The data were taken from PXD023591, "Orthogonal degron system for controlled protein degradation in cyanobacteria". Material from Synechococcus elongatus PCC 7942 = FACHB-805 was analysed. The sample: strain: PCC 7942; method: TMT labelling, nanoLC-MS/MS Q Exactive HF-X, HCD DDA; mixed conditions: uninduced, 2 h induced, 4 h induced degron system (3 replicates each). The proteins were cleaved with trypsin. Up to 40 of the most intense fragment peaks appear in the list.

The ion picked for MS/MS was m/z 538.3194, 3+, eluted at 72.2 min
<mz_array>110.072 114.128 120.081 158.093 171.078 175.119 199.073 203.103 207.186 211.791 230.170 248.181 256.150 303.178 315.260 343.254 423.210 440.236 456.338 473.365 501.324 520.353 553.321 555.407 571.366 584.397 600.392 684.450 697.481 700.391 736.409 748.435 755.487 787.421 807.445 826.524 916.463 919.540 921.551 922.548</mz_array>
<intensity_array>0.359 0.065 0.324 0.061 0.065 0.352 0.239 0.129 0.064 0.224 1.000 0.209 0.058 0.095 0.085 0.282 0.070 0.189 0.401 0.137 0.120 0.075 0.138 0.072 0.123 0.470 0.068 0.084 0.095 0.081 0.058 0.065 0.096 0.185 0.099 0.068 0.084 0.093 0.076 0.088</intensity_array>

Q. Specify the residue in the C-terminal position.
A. R = arginine.

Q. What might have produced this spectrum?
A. [TMT6plex]-LLQLESFLHQR
Conf.: 99%

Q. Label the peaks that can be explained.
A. 175.119 y1 | 303.178 y2 | 440.236 y3 | 553.321 y4 | 700.391 y5 | 787.421 y6 | 916.463 y7 | 343.254 b1 | 456.338 b2 | 584.397 b3 | 697.481 b4 | 826.524 b5 | 158.093 y1-NH3 | 423.210 y3-NH3 | 315.260 a1 | 110.072 immonium H | 120.081 immonium F | 230.170 whole tag
Apparently also in the isolation window: [TMT6plex]-VIELAFR (2+, m/z 538.84): 571.366 b3 | 684.450 b4 | 748.435 y6 | 755.487 b5